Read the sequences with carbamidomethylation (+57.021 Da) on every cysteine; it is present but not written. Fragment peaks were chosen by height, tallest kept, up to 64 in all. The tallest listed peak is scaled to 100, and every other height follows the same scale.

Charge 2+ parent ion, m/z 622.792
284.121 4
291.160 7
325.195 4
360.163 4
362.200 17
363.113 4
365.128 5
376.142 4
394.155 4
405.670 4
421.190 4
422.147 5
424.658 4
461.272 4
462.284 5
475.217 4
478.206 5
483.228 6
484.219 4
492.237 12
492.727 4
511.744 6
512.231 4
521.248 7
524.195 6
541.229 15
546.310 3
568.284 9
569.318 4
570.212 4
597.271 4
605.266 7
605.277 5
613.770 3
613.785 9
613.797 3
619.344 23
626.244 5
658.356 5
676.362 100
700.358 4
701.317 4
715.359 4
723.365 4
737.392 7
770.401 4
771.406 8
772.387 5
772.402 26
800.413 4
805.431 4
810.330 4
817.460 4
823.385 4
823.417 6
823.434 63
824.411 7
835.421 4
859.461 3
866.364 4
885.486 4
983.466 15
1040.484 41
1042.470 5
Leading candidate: GFGCFGGTVAGSK, 0.99
Modified residues: only the fixed ones | Backbone bonds with an ion: 7 of 12 | Protein: 2-amino-3-ketobutyrate coenzyme A ligase (NEF87_000165, A0ABY6HKG1) | Position in protein: 243-255 | Taxon: Candidatus Lokiarchaeum | Precursor neutral mass: 1243.569 Da | Order taken from the database: G1-F2, G7-T8, A10-K13
Fragment assignments:
362.20: y4
365.13: int FGC
394.16: a4
422.15: b4
461.27: y5
483.23: y10-H2O^2
492.24: y10^2
511.74: y11-H2O^2
512.23: y11-NH3^2
613.79: precursor-H2O^2
619.34: y7
626.24: b6
658.36: y8-H2O
676.36: y8
805.43: y9-H2O
823.43: y9
983.47: y10
1040.48: y11

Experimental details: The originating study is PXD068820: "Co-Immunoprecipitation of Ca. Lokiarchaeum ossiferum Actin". The biological material was derived from Candidatus Lokiarchaeum ossiferum. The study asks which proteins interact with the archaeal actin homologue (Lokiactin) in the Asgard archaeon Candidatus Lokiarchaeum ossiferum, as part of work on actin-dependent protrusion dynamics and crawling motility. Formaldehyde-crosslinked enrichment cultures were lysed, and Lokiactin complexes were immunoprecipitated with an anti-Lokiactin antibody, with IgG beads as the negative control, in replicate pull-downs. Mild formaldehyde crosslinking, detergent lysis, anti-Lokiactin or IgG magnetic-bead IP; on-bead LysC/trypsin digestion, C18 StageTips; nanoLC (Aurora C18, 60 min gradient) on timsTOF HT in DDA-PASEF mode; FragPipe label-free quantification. Proteins were cut into peptides with trypsin. MS used: timsTOF HT.